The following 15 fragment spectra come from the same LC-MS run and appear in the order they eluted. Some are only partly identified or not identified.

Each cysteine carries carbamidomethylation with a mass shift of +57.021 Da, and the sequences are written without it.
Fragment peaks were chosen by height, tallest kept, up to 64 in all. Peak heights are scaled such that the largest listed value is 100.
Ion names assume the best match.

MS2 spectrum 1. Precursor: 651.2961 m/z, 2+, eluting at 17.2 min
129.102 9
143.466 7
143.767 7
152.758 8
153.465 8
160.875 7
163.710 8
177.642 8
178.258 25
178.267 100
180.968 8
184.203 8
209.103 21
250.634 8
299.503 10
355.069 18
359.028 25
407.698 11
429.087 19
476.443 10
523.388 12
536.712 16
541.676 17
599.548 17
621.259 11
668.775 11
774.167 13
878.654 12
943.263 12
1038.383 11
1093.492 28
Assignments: 1093.492 y8+, 209.103 b2+
Candidates, best first:
1. AHEEFQQQER [60%]
2. another sequence or form [40%]

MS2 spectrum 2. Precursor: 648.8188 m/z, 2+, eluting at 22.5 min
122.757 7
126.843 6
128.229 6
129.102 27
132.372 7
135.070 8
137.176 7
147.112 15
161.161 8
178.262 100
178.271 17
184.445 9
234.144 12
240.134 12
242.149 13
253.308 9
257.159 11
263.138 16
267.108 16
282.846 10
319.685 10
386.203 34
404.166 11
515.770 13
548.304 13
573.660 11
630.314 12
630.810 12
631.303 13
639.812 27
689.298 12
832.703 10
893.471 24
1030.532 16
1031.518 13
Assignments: 147.112 y1+, 234.144 y2+, 893.471 y8+, 1030.532 y9+, 515.770 y9++, 267.108 b2+, 404.166 b3+, 129.102 y1-H2O+, 639.812 prec-H2O++
Candidates, best first:
1. EHHTTGLTWSK [90%]
Formula: C57H85N17O18
Theoretical neutral mass: 1295.6258 Da

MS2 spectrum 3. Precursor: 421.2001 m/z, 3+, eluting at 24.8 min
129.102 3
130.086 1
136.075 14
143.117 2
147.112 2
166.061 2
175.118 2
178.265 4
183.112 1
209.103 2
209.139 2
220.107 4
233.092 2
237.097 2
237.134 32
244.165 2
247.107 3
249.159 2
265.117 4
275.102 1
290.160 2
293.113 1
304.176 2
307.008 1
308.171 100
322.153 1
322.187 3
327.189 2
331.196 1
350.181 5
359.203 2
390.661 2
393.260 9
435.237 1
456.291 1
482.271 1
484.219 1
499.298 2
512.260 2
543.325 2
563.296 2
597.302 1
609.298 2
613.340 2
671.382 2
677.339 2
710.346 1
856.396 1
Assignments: 147.112 y1+, 244.165 y2+, 482.271 y4+, 597.302 y5+, 856.396 y7+, 129.102 y1-H2O+, 130.086 y1-NH3+, 484.219 y8-H2O++, 249.159 a2+, 136.075 immonium Y
Candidates, best first:
1. LYECVDHTPK [90%]
Formula: C55H84N14O18S
Theoretical neutral mass: 1260.5809 Da

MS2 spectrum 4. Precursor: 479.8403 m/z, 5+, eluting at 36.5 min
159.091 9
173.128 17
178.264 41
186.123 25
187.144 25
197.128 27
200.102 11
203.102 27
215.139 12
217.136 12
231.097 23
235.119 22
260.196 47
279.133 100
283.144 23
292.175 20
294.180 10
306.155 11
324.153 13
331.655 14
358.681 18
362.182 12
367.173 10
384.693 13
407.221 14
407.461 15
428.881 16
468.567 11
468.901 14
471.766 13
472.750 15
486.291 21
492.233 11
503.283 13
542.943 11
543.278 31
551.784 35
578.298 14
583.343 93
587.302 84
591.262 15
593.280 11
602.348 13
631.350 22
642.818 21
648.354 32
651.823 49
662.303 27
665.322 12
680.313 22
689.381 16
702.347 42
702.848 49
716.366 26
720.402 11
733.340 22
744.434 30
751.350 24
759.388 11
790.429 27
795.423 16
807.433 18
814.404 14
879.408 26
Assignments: 260.196 y2+, 486.291 y4+, 583.343 y5+, 292.175 y5++, 720.402 y6+, 807.433 y7+, 472.750 y8++, 551.784 y10++, 587.302 y11++, 651.823 y12++, 702.347 y13++, 468.567 y13+++, 306.155 b3+, 492.233 b4+, 593.280 b5+, 680.313 b6+, 751.350 b7+, 879.408 b8+, 578.298 y11-H2O++, 642.818 y12-H2O++, 814.404 y15-NH3++, 662.303 b6-H2O+, 331.655 b6-H2O++, 733.340 b7-H2O+, 367.173 b7-H2O++, 187.144 int(LT-CO), 197.128 int(LT-H2O), 200.102 int(AQ), 203.102 int(TE-CO), 215.139 int(LT), 231.097 int(TE), 235.119 int(PH), 324.153 int(PPE), 159.091 immonium W, 468.901 y13+++ iso1, 702.848 y13++ iso1
Candidates, best first:
1. APHWTSAQLTEASAHSHPPEIK [99%]
Formula: C106H159N31O33
Theoretical neutral mass: 2394.1717 Da

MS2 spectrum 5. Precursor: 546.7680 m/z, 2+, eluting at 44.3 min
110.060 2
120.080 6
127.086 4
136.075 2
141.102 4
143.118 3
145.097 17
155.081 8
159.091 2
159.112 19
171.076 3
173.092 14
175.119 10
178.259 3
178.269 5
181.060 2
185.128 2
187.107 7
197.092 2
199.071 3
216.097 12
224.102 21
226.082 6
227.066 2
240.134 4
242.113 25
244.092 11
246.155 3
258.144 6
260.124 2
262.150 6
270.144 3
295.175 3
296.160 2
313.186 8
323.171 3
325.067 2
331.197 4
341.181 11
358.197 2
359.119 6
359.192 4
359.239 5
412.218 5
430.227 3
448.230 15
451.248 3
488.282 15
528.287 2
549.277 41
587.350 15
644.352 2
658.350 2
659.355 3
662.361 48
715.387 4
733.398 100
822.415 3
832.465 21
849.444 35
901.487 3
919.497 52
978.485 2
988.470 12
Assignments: 175.119 y1+, 246.155 y2+, 359.239 y3+, 488.282 y4+, 587.350 y5+, 849.444 y7+, 978.485 y8+, 244.092 b2+, 359.119 b3+, 226.082 b2-H2O+, 227.066 b2-NH3+, 216.097 a2+, 120.080 immonium F
Candidates, best first:
1. NEDFVEIAR [99%]
Formula: C47H73N13O17
Theoretical neutral mass: 1091.5247 Da
Looks chimeric with: ATSVALTWSR, charge 2, m/z 546.29; its peaks: 173.092 b2+, 260.124 b3+, 262.150 y2+, 359.192 b4+, 430.227 b5+, 448.230 y3+, 549.277 y4+, 662.361 y5+, 733.398 y6+, 832.465 y7+, 919.497 y8+

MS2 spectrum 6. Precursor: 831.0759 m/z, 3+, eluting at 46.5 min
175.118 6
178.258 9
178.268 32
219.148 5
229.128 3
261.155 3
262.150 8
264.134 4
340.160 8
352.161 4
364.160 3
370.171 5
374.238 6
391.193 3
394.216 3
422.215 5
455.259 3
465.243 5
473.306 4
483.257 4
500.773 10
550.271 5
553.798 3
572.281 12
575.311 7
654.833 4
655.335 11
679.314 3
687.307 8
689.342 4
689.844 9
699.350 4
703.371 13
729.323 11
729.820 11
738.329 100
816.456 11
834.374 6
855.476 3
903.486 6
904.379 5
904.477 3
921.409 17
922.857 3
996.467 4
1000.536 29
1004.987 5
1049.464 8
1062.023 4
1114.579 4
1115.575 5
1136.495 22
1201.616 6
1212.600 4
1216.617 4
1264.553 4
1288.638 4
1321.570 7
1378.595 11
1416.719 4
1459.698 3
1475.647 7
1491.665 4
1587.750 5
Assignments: 175.118 y1+, 262.150 y2+, 391.193 y3+, 575.311 y5+, 703.371 y6+, 816.456 y7+, 903.486 y8+, 1000.536 y9+, 500.773 y9++, 1114.579 y10+, 1201.616 y11+, 1459.698 y13+, 1587.750 y14+, 1004.987 y19++, 370.171 b5+, 483.257 b6+, 1491.665 b16+, 996.467 y19-NH3++, 352.161 b5-H2O+, 465.243 b6-H2O+, 572.281 b13-H2O++, 455.259 a6+, 422.215 int(GHVQ)
Candidates, best first:
1. SGGPALGAGHVQEESNPSLQALESR [99%]
Formula: C103H167N33O39
Theoretical neutral mass: 2490.2099 Da
Looks chimeric with: GEPGGQSQSFDFYSR, charge 2, m/z 831.36; its peaks: 687.307 y5+, 834.374 y6+, 921.409 y7+, 1049.464 y8+, 1136.495 y9+, 1264.553 y10+, 1321.570 y11+, 1378.595 y12+, 1475.647 y13+

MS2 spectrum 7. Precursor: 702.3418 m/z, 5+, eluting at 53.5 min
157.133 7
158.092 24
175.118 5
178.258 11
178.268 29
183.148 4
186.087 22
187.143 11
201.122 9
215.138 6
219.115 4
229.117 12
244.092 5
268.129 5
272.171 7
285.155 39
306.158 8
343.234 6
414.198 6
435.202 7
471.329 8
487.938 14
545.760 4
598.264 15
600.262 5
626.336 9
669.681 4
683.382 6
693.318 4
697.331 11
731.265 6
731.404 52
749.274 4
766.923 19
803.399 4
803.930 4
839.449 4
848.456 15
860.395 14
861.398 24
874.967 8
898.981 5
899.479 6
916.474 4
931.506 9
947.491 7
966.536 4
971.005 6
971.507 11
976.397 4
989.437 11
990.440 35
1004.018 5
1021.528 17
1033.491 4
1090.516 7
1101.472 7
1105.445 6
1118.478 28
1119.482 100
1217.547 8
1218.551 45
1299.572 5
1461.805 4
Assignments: 343.234 y3+, 471.329 y4+, 966.536 y8+, 626.336 y11++, 1461.805 y13+, 731.404 y13++, 487.938 y13+++, 766.923 y14++, 848.456 y15++, 898.981 y16++, 971.005 y18++, 1021.528 y19++, 229.117 b2+, 749.274 b7+, 976.397 b9+, 1105.445 b10+, 839.449 y15-H2O++, 268.129 b3-H2O+, 731.265 b7-H2O+, 201.122 a2+, 899.479 y16++ iso1, 971.507 y18++ iso1
Candidates, best first:
1. VEGDTCSLNEFTITGSTYAPIGEVHKDDKPVK [90%]
Formula: C152H239N39O54S
Theoretical neutral mass: 3506.6875 Da
Looks chimeric with: NAVEEYVYEMR, charge 2, m/z 701.82; its peaks: 175.118 y1+, 186.087 b2+, 285.155 b3+, 306.158 y2+, 414.198 b4+, 435.202 y3+, 598.264 y4+, 697.331 y5+, 860.395 y6+, 989.437 y7+, 1118.478 y8+, 1217.547 y9+

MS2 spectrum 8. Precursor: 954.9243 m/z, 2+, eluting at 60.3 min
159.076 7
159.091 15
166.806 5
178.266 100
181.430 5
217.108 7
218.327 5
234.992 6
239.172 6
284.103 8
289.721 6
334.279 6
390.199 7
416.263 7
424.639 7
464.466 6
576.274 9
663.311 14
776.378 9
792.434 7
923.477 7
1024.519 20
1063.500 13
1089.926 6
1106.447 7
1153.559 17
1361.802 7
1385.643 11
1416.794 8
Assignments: 416.263 y3+, 792.434 y6+, 923.477 y7+, 1024.519 y8+, 1153.559 y9+, 1385.643 y11+, 159.076 b2+
Candidates, best first:
1. SAYDSTMETMNYVQIR [90%]
Formula: C80H125N21O29S2
Theoretical neutral mass: 1907.8393 Da
Looks chimeric with: WNTDNTLGTEISWENK, charge 2, m/z 954.44; its peaks: 390.199 y3+, 576.274 y4+, 663.311 y5+, 1063.500 y9+

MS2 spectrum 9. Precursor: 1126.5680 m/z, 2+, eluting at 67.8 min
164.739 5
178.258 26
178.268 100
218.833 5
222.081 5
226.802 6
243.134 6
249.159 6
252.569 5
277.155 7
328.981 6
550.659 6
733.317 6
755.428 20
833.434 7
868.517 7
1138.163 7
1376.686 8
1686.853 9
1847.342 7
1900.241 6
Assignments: 755.428 y7+, 868.517 y8+, 1376.686 y12+, 1686.853 y15+, 277.155 b2+, 249.159 a2+
Candidates, best first:
1. LYTTSPNVEESYLPSPDVLK [90%]
Formula: C102H158N22O35
Theoretical neutral mass: 2251.1260 Da

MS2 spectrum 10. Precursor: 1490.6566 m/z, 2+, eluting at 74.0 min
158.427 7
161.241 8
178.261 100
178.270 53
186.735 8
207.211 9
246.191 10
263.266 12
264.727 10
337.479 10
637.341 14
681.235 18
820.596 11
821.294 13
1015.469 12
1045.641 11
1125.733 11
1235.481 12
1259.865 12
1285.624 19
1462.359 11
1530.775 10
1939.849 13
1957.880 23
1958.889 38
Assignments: 637.341 y5+, 1285.624 y10+, 1957.880 y16+, 681.235 b6+, 1939.849 y16-H2O+, 821.294 b8-H2O+, 1958.889 y16+ iso1
Candidates, best first:
1. (+42.01)-SGSYDEASLAPEETTDSFWEVGNYKR [60%]
2. another sequence or form [40%]

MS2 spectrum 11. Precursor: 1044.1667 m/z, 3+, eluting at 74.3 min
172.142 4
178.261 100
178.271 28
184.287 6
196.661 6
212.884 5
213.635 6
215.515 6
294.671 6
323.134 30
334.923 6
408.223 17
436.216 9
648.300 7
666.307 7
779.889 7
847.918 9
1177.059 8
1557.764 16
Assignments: 1557.764 y14+, 847.918 y15++, 323.134 b3+, 436.216 b4+, 666.307 b6+, 648.300 b6-H2O+, 408.223 a4+
Candidates, best first:
1. (-17.03)-QPNLETINLEWDHPEHPNGIMTGYTLK [60%]
2. another sequence or form [40%]

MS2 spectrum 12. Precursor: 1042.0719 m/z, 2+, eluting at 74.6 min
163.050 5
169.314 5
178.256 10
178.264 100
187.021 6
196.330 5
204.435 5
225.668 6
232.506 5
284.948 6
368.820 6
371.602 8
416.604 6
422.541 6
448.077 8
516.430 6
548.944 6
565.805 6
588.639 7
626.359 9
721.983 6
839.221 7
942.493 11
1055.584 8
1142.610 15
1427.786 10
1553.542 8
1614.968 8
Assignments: 626.359 y6+, 942.493 y10+, 1055.584 y11+, 1142.610 y12+, 1427.786 y15+
Candidates, best first:
1. GSIPTSLTALSLASASPPLSGR [60%]
2. another sequence or form [40%]

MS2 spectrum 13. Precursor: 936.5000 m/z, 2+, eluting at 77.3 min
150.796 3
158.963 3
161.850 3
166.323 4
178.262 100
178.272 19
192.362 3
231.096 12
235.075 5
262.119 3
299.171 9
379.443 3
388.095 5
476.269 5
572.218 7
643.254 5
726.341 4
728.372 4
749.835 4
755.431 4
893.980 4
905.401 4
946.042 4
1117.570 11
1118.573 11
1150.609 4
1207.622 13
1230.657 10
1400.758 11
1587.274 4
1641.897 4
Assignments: 476.269 y4+, 1117.570 y10+, 1230.657 y11+, 1400.758 y13+, 1641.897 y15+, 231.096 b2+, 755.431 b7+, 1150.609 b11-H2O+, 299.171 int(LQG), 1118.573 y10+ iso1
Candidates, best first:
1. TELQGLIGQLDEVSLEK [90%]
Formula: C81H138N20O30
Theoretical neutral mass: 1870.9888 Da

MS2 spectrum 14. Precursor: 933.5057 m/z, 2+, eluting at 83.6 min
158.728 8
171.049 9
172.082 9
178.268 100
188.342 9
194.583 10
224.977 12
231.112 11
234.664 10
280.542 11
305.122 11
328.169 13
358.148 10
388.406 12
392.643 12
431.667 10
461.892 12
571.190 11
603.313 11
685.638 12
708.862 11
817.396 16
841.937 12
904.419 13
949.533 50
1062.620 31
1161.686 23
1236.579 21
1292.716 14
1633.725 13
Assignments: 949.533 y9+, 1062.620 y10+, 1161.686 y11+, 1292.716 y12+, 231.112 b2-H2O+, 328.169 int(PVM), 603.313 int(PSGTFL)
Candidates, best first:
1. FTEPVMVLPSGTFLSLK [90%]
Formula: C88H140N18O24S
Theoretical neutral mass: 1865.0009 Da

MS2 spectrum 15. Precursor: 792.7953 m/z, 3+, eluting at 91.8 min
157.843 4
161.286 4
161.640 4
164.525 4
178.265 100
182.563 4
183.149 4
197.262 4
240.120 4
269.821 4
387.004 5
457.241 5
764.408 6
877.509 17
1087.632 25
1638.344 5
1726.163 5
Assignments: 764.408 y8+, 1087.632 y11+, 457.241 b4+, 877.509 b8+
Candidates, best first:
1. QLQSPLPLPTTLPLLSASIASTK [60%]
2. another sequence or form [40%]

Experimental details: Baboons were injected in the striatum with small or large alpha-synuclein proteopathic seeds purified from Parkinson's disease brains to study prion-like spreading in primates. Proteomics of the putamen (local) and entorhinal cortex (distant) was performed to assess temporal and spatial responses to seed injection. Recorded for this sample: organism: Papio (baboon). Proteins were subjected to digestion with trypsin. The peptide ions were fragmented by HCD; the mass spectrometer was Orbitrap Fusion Lumos.